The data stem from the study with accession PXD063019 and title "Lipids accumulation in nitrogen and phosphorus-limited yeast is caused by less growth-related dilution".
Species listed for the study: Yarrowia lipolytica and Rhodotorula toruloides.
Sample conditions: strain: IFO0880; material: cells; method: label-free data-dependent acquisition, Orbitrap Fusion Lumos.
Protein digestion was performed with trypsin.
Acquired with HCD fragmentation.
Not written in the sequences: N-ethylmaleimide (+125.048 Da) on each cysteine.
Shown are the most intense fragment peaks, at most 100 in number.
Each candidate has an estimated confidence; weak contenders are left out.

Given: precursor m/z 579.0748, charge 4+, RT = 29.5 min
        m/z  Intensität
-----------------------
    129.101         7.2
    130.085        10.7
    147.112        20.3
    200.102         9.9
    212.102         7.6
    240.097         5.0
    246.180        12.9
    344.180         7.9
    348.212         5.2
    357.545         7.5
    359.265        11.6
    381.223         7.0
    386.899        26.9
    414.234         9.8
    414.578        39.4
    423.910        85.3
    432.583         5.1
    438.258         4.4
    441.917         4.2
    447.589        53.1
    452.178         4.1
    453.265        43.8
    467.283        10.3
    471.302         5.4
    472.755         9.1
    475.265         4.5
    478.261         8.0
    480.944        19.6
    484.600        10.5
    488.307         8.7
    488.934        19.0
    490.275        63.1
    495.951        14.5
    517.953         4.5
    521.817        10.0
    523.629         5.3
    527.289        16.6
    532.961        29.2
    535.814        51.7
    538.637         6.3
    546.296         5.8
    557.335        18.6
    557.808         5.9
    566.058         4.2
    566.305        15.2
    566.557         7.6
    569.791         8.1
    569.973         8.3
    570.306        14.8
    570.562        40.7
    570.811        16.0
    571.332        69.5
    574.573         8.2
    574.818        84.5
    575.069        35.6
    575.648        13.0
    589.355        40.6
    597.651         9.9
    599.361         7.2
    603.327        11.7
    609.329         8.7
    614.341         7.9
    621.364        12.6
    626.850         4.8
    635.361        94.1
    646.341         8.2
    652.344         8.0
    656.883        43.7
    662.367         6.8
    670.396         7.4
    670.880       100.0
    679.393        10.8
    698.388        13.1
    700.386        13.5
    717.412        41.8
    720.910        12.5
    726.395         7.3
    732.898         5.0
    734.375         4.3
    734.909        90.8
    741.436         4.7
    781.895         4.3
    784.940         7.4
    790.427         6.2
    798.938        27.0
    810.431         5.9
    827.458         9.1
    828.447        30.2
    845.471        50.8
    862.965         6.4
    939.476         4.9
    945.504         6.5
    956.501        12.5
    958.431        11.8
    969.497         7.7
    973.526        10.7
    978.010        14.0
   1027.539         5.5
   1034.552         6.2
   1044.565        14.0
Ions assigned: y1 = 147.112, y2 = 246.180, y3 = 359.265, y4 = 488.307, y5 = 589.355, y6 = 717.412, y7 = 845.471, y8 = 973.526, y9 = 1044.565, b8^2 = 467.283, b9^2 = 535.814, b9^3 = 357.545, b10^2 = 571.332, b10^3 = 381.223, b11^2 = 635.361, b11^3 = 423.910, b12^2 = 670.880, b12^3 = 447.589, b13^2 = 734.909, b13^3 = 490.275, b14^2 = 798.938, b14^3 = 532.961, b15^2 = 862.965, b15^3 = 575.648, b16^3 = 609.329, b17^2 = 978.010, b17^3 = 652.344, b18^2 = 1034.552, y1-H2O = 129.101, y1-NH3 = 130.085, y6-NH3 = 700.386, y7-H2O = 827.458, y7-NH3 = 828.447, y7-H2O^2 = 414.234, y8-NH3 = 956.501, y8-H2O^2 = 478.261, y9-NH3 = 1027.539, y14-H2O^2 = 781.895, b11-NH3^2 = 626.850, b12-NH3^2 = 662.367, b13-NH3^2 = 726.395, b14-NH3^2 = 790.427, b17-NH3^2 = 969.497, p-H2O^4 = 574.573, p-NH3^4 = 574.818, int AQ = 200.102, int TEL = 344.180, p-NH3^4 M+1 = 575.069
Top hit: LPLRRPAEHAQAQQQTELVK, confident
Formula: C100H169N33O30; Calculated mass: 2312.2713 Da; Matched intensity: 67%; Bonds covered: 12 of 19; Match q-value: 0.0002; Order not fixed by the main ion series: L1-E8